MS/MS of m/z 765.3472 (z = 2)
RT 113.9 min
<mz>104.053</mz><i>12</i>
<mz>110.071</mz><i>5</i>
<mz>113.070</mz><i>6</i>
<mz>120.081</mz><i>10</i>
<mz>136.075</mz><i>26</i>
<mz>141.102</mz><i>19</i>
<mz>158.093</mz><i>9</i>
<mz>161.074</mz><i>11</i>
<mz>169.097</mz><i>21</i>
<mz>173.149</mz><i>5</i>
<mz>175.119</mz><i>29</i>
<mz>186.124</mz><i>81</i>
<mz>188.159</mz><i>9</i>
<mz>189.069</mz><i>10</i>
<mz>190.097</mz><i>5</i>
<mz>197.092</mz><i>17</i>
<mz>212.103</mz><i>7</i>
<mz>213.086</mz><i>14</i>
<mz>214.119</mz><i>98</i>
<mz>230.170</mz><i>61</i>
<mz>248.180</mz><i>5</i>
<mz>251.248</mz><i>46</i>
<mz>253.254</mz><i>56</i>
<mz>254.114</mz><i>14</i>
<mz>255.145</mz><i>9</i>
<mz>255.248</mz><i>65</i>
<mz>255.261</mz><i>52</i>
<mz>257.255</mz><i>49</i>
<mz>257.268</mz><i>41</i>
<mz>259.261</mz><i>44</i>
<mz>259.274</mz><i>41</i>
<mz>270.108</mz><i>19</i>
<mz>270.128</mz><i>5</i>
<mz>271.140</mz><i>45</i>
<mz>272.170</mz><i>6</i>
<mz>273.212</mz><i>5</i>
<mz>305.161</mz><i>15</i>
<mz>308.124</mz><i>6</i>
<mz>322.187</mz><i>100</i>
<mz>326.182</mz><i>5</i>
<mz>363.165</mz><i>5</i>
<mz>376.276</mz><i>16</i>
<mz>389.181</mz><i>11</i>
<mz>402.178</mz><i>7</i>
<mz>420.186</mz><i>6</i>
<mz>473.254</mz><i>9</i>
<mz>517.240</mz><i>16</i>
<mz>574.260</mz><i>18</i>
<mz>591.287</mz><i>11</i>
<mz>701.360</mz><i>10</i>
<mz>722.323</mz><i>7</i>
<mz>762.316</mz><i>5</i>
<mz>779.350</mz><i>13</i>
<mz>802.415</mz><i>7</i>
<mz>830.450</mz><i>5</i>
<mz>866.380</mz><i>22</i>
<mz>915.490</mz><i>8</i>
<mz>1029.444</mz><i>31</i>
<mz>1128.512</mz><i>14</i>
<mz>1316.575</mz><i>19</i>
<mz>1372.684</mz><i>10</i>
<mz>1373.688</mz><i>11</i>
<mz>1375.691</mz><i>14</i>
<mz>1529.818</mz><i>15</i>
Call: NVGMVYSGMGPDFR - 99%
Matched intensity: 50%
Bond coverage: 10 of 13
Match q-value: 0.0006
Protein match: Proteasome subunit alpha type-2 (MGAL_10B088787, A0A8B6EMV2)
Protein positions: 74-87
Measured neutral mass: 1528.680 Da
Order taken from the database: N1-V2, G10-D12
Peaks accounted for:
* 104.053 = immonium M
* 120.081 = immonium F
* 136.075 = immonium Y
* 158.093 = y1-NH3
* 161.074 = internal GM-CO
* 175.119 = y1
* 186.124 = a2
* 189.069 = internal GM
* 197.092 = b2-NH3
* 213.086 = internal PD
* 214.119 = b2
* 254.114 = b3-NH3
* 270.108 = internal GPD
* 271.140 = b3
* 305.161 = y2-NH3
* 308.124 = internal YSG
* 322.187 = y2
* 402.178 = b4
* 420.186 = y3-NH3
* 517.240 = y4-NH3
* 574.260 = y5-NH3
* 591.287 = y5
* 722.323 = y6
* 762.316 = y7-NH3
* 779.350 = y7
* 866.380 = y8
* 1029.444 = y9
* 1128.512 = y10
* 1316.575 = y12

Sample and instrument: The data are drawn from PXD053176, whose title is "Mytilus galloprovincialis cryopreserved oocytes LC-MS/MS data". Taxon: Mytilus galloprovincialis. The sample: material: oocytes; multiplexed conditions: seawater control, DMSO 1.5 M, ethylene glycol 1.5 M, each cryoprotectant with flash freezing or monitored slow freezing; fraction: 3. Cleaved with trypsin. Data acquired on LTQ Orbitrap Elite.